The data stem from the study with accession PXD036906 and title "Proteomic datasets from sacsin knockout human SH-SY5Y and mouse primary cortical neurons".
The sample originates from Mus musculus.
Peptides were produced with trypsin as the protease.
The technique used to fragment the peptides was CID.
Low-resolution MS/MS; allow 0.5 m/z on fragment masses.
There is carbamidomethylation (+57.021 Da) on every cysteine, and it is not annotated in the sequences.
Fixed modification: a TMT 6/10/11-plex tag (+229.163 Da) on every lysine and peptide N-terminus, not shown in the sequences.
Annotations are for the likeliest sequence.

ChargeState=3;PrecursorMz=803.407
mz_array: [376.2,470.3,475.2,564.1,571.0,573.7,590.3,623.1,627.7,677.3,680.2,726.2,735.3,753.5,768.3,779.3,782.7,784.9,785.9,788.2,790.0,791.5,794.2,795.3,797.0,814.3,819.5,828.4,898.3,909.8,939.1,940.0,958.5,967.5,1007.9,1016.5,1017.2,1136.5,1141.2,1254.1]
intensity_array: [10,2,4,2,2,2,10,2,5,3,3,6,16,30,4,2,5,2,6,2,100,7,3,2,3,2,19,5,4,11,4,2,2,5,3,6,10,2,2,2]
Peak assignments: 376.2 -> y1; 475.2 -> y2; 590.3 -> y3; 627.7 -> b8^2; 735.3 -> b10^2; 753.5 -> y4; 819.5 -> b11-H2O^2; 828.4 -> b11^2; 898.3 -> b5; 909.8 -> b12^2; 958.5 -> b13-H2O^2; 967.5 -> b13^2; 1007.9 -> b14-H2O^2; 1017.2 -> b14^2
Candidates:
1. MTCYIDQLNTWYDVK - near certain
Molecular formula: C103[13C]8H168N22[15N]2O31S2 | Calculated monoisotopic mass: 2407.1958 Da | Explained intensity: 43% | Cleavages seen: 7 of 14 | Taxon: Mus musculus | Neutral mass: 2407.199 Da | Residues whose order the peaks leave open: M1-I5, D6-L8, N9-T10